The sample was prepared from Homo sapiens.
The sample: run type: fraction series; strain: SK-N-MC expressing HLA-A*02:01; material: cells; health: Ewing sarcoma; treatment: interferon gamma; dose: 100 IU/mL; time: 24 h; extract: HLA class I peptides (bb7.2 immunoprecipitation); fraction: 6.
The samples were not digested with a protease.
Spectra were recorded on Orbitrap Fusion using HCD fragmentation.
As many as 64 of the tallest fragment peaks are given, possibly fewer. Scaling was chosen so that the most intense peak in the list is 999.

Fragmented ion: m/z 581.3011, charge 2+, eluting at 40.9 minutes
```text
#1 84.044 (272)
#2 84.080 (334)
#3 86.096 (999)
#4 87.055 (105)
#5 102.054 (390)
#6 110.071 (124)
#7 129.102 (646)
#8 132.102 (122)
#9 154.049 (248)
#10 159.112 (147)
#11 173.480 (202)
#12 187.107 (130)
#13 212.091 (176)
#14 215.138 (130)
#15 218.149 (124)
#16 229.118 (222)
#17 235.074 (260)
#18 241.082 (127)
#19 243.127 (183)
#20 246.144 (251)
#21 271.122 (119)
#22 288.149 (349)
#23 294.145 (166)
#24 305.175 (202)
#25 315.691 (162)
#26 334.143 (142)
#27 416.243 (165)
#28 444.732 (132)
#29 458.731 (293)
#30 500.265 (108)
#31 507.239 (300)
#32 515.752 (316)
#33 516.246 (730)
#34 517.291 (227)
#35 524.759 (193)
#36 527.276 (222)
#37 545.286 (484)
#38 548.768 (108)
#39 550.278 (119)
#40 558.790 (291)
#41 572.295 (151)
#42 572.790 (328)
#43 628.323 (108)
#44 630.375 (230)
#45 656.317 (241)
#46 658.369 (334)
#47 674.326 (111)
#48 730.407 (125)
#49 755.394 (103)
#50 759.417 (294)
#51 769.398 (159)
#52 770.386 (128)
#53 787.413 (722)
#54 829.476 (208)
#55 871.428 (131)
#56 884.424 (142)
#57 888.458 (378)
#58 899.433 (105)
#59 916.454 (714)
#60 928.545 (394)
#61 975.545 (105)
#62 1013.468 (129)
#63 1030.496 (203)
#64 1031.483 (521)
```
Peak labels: 132.10 is y1 +L, 246.14 is y2 +N, 288.15 is b2 +RM, 416.24 is b3 +K, 545.29 is b4 +E, 658.37 is b5 +L, 787.41 is b6 +E, 916.45 is b7 +E, 458.73 is b7^2, 1030.50 is b8 +N, 515.75 is b8^2, 229.12 is y2-NH3, 271.12 is b2-NH3, 527.28 is b4-H2O, 769.40 is b6-H2O, 770.39 is b6-NH3, 899.43 is b7-NH3, 1013.47 is b8-NH3, 507.24 is b8-NH3^2, 517.29 is a4, 630.38 is a5, 759.42 is a6, 888.46 is a7, 572.30 is parent-H2O^2, 572.79 is parent-NH3^2, 84.04 is Imm-E-H2O, 84.08 is Imm-K-NH3, 86.10 is Imm-L/I, 87.06 is Imm-N, 102.05 is Imm-E
Sequences that fit:
  RMKELEENL (0.99)
Theoretical neutral mass: 1160.5860 Da
Explained intensity: 56%
Backbone bonds with an ion: 7 of 8
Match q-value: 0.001
Source protein: Ataxin-10 (ATXN10, Q9UBB4)
Taxon: Homo sapiens
Measured neutral mass: 1160.588 Da
Residues whose order the peaks leave open: R1-M2
Probable second peptide in the scan: SM[+15.9949]VVQDGIVKA/2 at m/z 581.81, with 218.15 is y2, 235.07 is b2, 334.14 is b3, 730.41 is y7, 829.48 is y8, 928.55 is y9